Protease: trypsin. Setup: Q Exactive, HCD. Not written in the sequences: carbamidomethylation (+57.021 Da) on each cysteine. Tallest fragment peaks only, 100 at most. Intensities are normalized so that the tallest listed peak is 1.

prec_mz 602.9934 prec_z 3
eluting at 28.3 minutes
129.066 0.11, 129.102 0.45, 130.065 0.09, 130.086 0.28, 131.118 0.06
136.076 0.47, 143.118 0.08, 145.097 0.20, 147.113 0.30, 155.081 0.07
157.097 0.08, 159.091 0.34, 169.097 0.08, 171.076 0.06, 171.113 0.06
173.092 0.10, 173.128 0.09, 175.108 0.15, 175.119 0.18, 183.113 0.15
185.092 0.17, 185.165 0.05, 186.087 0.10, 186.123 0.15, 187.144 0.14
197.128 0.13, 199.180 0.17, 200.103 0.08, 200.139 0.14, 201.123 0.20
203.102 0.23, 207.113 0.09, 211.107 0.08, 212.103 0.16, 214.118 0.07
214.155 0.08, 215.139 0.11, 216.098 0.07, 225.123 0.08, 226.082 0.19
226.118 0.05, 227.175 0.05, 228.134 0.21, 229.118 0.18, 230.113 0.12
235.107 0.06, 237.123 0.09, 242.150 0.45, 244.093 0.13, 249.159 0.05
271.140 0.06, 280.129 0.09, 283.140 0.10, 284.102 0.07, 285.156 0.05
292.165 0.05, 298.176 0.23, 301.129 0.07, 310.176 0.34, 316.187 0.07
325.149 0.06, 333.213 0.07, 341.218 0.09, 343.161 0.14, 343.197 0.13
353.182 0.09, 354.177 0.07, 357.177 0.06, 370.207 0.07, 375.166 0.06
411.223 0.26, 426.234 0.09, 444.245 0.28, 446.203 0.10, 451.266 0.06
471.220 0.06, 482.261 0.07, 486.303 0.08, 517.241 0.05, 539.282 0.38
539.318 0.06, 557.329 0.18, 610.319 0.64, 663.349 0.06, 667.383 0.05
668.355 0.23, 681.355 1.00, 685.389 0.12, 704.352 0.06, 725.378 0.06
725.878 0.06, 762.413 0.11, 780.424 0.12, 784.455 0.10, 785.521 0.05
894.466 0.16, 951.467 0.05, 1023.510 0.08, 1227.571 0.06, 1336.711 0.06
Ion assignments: {"y1 +K": 147.113, "y2 +Y": 310.176, "y3 +T": 411.223, "y4 +A": 482.261, "y5 +G": 539.282, "y6 +A": 610.319, "y7 +A": 681.355, "y8 +V": 780.424, "y9 +N": 894.466, "y10 +E": 1023.510, "b2 +TT": 203.102, "b3 +L": 316.187, "b4 +Q": 444.245, "b5 +I": 557.329, "b6 +Q": 685.389, "b7 +V": 784.455, "y1-H2O": 129.102, "y1-NH3": 130.086, "y2-H2O": 292.165, "y7-H2O": 663.349, "y8-H2O": 762.413, "b2-H2O": 185.092, "b3-H2O": 298.176, "b4-H2O": 426.234, "b5-H2O": 539.318, "b6-H2O": 667.383, "b6-NH3": 668.355, "a2": 175.108, "int AG": 129.066, "int VA-CO": 143.118, "int AT-CO": 145.097, "int AT-H2O": 155.081, "int VA": 171.113, "int AT": 173.092, "int NV-CO": 186.123, "int TL-CO": 187.144, "int TL-H2O": 197.128, "int AAG": 200.103, "int QV-CO": 200.139, "int VE-CO": 201.123, "int VE-H2O": 211.107, "int GAT-H2O": 212.103, "int NV": 214.118, "int LQ-CO": 214.155, "int TL": 215.139, "int EN-CO": 216.098, "int EN-H2O": 226.082, "int QV": 228.134, "int VE": 229.118, "int GAT": 230.113, "int LQ": 242.150, "int EN": 244.093, "int AAGA": 271.140, "int NVA": 285.156, "int VEN-H2O": 325.149, "int IQV": 341.218, "int VEN": 343.161, "int TLQ": 343.197, "int QVE": 357.177, "int QIQ": 370.207, "int QVEN": 471.220, "Y immonium": 136.076}
Call: TTLQIQVENVAAGATYK - 0.99
Formula: C79H131N21O27
Theoretical neutral mass: 1805.9523 Da
Bond coverage: 15 of 16
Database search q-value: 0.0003
Neutral mass: 1805.958 Da